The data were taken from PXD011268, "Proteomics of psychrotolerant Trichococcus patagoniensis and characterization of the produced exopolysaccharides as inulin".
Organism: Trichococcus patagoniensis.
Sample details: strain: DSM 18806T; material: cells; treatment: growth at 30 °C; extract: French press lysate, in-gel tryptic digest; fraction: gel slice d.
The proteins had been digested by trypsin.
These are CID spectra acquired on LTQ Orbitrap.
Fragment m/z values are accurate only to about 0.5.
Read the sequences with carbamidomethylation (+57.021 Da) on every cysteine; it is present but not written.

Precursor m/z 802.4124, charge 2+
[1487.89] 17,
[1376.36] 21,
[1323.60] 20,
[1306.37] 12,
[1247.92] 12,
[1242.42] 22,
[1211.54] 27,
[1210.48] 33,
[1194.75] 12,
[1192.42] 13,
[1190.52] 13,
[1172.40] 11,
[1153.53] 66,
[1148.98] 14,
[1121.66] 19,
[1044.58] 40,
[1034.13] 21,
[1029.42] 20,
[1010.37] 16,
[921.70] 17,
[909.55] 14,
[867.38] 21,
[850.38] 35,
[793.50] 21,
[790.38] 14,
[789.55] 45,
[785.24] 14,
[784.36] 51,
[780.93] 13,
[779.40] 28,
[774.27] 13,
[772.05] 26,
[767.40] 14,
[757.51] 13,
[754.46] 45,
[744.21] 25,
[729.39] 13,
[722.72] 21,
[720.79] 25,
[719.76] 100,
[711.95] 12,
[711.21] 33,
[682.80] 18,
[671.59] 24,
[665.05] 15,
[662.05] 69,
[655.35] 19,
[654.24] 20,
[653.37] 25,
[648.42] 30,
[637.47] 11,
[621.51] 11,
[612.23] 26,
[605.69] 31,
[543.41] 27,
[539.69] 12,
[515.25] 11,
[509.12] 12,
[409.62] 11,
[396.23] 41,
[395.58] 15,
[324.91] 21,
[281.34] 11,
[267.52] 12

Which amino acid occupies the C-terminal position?
Phenylalanine, symbol F.

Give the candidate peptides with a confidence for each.
VQALAEAARENGLDF
Certainty: 0.99

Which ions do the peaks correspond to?
605.69 b12 2+ | 612.23 b6 | 719.76 b14 2+ | 754.46 b8 | 793.50 prec-H2O 2+ | 850.38 y7 | 1121.66 y10 | 1153.53 b11 | 1192.42 y11 | 1210.48 b12 | 1211.54 b12 isotope | 1323.60 b13

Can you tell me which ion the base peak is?
That peak, m/z 719.76, is b14 2+: the first 14 residues (VQALAEAARENGLD), charge 2+.

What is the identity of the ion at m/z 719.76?
m/z: 719.76 | Ion: b14 2+ | Description: the first 14 residues (VQALAEAARENGLD), charge 2+